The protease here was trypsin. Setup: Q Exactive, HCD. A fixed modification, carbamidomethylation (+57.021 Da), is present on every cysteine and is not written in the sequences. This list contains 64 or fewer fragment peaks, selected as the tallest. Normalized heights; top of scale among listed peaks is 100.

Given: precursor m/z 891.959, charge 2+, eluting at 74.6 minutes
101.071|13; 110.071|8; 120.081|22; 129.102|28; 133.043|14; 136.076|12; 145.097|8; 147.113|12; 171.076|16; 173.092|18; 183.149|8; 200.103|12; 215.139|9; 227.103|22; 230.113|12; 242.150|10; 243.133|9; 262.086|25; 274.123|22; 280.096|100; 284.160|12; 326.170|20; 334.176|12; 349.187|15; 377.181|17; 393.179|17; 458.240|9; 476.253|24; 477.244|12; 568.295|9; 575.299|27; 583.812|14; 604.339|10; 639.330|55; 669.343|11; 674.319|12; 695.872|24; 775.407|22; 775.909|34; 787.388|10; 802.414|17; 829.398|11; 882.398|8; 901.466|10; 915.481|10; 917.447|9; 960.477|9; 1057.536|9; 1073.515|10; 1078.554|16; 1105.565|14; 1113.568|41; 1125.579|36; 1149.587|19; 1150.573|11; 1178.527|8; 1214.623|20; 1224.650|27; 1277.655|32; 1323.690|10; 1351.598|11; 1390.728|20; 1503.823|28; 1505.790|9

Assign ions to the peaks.
280.096 -> y2+ +CT, 393.179 -> y3+ +L, 173.092 -> b2+ +TA, 230.113 -> b3+ +G, 377.181 -> b4+ +F, 476.253 -> b5+ +V, 604.339 -> b6+ +K, 1078.554 -> b10+, 1149.587 -> b11+ +A, 575.299 -> b11++, 1277.655 -> b12+ +Q, 639.330 -> b12++, 1390.728 -> b13+ +L, 695.872 -> b13++, 1503.823 -> b14+ +L, 262.086 -> y2-H2O+, 917.447 -> y8-H2O+, 458.240 -> b5-H2O+, 145.097 -> a2+, 349.187 -> a4+, 200.103 -> internal AQ, 242.150 -> internal QL, 274.123 -> internal LC, 101.071 -> Imm-Q, 120.081 -> Imm-F, 133.043 -> Imm-C(cam)

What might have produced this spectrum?
* TAGFVKPFTEAQLLCT (confidence 0.99)